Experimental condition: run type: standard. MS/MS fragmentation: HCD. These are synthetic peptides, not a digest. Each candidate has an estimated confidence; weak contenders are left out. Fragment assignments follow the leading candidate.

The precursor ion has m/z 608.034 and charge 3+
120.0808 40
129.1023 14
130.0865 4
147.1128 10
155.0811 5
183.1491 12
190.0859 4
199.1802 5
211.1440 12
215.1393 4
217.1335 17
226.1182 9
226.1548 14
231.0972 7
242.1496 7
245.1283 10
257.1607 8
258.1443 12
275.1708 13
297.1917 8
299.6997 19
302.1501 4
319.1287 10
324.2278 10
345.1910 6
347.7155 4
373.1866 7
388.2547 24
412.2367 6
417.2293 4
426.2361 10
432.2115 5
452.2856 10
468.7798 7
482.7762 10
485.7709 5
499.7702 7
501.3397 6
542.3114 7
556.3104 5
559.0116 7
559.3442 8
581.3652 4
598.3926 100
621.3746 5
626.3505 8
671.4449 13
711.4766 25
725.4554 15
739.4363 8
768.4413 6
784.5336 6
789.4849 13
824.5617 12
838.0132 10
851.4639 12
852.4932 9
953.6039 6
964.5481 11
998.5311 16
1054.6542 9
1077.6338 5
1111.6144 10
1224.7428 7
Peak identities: y1 +K 147.1128, y2 +Q 275.1708, y3 +L 388.2547, y4 +I 501.3397, y5 +P 598.3926, y5++ 299.6997, y6 +L 711.4766, y7 +I 824.5617, y8 +E 953.6039, y9 +T 1054.6542, y13++ 725.4554, y15++ +GA 789.4849, y16++ +P 838.0132, y16+++ 559.0116, b2 +FP 245.1283, b3 +G 302.1501, b4 +A 373.1866, b8 768.4413, b10 +TE 998.5311, b10++ 499.7702, b11 +I 1111.6144, b11++ 556.3104, y1-H2O 129.1023, y1-NH3 130.0865, y2-H2O 257.1607, y2-NH3 258.1443, y5-NH3 581.3652, a2 217.1335, a4 345.1910, int PG 155.0811, int LP-CO 183.1491, int LP 211.1440, int IT 215.1393, int PGA 226.1182, int PK 226.1548, int TE 231.0972, int LQ 242.1496, int APK 297.1917, int ILP 324.2278, int PILQ 452.2856, int PKGITE 626.3505, imm F 120.0808, y16+++ iso1 559.3442
ID: FPGAPKGITEILPILQK
Probability correct: 99%
Modifications: none | Molecular formula: C87H144N20O22 | Monoisotopic mass: 1821.0764 Da | Bonds covered: 13 of 16